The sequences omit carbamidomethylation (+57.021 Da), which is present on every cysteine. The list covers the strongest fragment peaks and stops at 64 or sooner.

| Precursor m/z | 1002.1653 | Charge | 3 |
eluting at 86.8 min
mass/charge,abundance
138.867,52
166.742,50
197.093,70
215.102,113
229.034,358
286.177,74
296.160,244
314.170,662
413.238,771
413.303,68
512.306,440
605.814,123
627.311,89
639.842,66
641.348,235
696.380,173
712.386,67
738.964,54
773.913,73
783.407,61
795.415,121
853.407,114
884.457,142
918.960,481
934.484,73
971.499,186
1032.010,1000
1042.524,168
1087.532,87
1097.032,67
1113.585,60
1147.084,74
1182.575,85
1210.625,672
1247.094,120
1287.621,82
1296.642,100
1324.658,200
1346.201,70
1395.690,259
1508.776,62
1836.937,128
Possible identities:
1. [Acetyl]-ATVVVEATEPEPSGSIANPAASTSPSLSHR, 0.99
Molecular formula: C127H206N36O48
Monoisotopic mass: 3003.4785 Da
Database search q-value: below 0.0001
Source protein: Microtubule-associated protein 1B (MAP1B, P46821)
Location: 2-31
Species: Homo sapiens
Measured neutral mass: 3003.474 Da
Order not fixed by the main ion series: A1-T2, T8-E9, P10-E11, P12-S15, P19-A20, P25-R30
Annotated peaks:
| m/z | ion |
|---|---|
| 696.380 | y6 |
| 783.407 | y7 +S |
| 884.457 | y8 +T |
| 971.499 | y9 +S |
| 1042.524 | y10 +A |
| 1210.625 | y12 +PA |
| 605.814 | y12^2 |
| 1324.658 | y13 +N |
| 1395.690 | y14 +A |
| 1508.776 | y15 +I |
| 1836.937 | y19 |
| 918.960 | y19^2 |
| 1032.010 | y21^2 +PE |
| 1182.575 | y24^2 +ATE |
| 1247.094 | y25^2 +E |
| 1296.642 | y26^2 +V |
| 215.102 | b2 +[Acetyl]-AT |
| 314.170 | b3 +V |
| 413.238 | b4 +V |
| 512.306 | b5 +V |
| 641.348 | b6 +E |
| 712.386 | b7 +A |
| 1087.532 | y22-18^2 |
| 1287.621 | y26-18^2 |
| 197.093 | b2-18 |
| 296.160 | b3-18 |
| 795.415 | b8-18 |
| 286.177 | a3 |

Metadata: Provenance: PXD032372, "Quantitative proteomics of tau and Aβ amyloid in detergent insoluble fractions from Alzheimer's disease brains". Species of origin: Homo sapiens. Sample conditions: material: frontal cortex; clinical group: Alzheimer's disease. The digesting enzyme was trypsin. Which instrument and fragmentation? Orbitrap Eclipse and HCD.